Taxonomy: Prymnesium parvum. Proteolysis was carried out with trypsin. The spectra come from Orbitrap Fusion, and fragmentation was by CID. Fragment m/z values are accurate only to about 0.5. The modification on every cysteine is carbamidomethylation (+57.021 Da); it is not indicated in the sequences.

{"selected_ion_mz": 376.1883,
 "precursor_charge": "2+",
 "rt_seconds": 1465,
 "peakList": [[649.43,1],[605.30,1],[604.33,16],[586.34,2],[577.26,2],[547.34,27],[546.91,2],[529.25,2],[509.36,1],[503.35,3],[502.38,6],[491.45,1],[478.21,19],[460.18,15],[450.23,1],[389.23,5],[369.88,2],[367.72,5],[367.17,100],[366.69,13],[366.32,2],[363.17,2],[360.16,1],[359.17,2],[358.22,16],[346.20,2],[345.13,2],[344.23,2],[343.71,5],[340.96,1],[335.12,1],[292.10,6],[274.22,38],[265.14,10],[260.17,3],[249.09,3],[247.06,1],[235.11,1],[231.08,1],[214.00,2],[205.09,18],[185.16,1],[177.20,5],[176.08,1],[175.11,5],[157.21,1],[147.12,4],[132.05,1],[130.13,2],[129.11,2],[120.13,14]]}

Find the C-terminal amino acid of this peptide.
R = arginine.

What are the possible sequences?
1. FGSADVR | high, 99%

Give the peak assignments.
175.11 [y(1)]; 177.20 [a(2)]; 205.09 [b(2)]; 265.14 [y(5)-18^2]; 274.22 [y(2)]; 292.10 [b(3)]; 367.17 [precursor-18^2]; 389.23 [y(3)]; 460.18 [y(4) or b(5)-18]; 478.21 [b(5)]; 529.25 [y(5)-18]; 547.34 [y(5)]; 586.34 [y(6)-18]; 604.33 [y(6)]; 605.30 [y(6) 13C]